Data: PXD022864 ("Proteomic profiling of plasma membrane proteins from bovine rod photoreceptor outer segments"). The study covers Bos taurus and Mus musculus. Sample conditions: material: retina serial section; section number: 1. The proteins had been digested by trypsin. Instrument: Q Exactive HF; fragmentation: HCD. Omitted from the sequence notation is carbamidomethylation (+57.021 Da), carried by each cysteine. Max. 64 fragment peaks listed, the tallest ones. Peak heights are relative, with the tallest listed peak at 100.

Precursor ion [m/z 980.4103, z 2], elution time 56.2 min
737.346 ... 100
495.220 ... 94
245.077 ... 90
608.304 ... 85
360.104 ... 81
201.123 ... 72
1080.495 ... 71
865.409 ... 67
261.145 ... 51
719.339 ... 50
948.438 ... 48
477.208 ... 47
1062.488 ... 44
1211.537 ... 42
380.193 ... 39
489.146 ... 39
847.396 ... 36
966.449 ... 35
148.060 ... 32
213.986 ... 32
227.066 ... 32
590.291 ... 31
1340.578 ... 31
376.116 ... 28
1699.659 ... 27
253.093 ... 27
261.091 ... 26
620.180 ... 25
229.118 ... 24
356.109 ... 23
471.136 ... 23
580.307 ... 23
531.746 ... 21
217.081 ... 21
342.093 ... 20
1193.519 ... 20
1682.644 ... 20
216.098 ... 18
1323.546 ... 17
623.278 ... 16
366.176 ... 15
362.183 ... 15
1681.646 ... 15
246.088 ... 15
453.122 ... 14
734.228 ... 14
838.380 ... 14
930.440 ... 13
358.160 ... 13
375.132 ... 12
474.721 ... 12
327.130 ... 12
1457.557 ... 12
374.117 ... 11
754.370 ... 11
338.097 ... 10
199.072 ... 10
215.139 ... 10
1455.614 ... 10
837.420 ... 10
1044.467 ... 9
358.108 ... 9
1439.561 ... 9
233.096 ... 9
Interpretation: EIHDLEQTNMEDEDIE, confident
Mods: none
Formula: C79H122N20O36S
Theoretical neutral mass: 1958.8051 Da
Bond coverage: 12 of 15
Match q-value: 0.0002
Measured neutral mass: 1958.806 Da
Fragment matches: 148.060 (y1), 201.123 (internal DL-CO), 215.139 (a2), 216.098 (internal TN), 217.081 (internal ED-CO), 227.066 (internal ED-H2O), 229.118 (internal DL), 233.096 (internal ME-CO), 245.077 (internal ED), 246.088 (internal NM), 253.093 (internal HD), 261.091 (internal ME), 261.145 (y2), 342.093 (internal DED-H2O), 356.109 (internal EDE-H2O), 358.108 (internal MED-H2O), 358.160 (y3-H2O), 360.104 (internal DED), 362.183 (b3-H2O), 366.176 (internal IHD), 374.117 (internal EDE), 375.132 (internal NME), 376.116 (internal MED), 380.193 (b3), 474.721 (b8-H2O++), 477.208 (b4-H2O), 489.146 (internal EDED), 495.220 (b4), 531.746 (b9-H2O++), 580.307 (a5), 590.291 (b5-H2O), 608.304 (b5), 719.339 (b6-H2O), 737.346 (b6), 847.396 (b7-H2O), 865.409 (b7), 948.438 (b8-H2O), 966.449 (b8), 1062.488 (b9-H2O), 1080.495 (b9), 1193.519 (b10-H2O), 1211.537 (b10), 1323.546 (b11-NH3), 1340.578 (b11), 1455.614 (b12), 1682.644 (b14-NH3)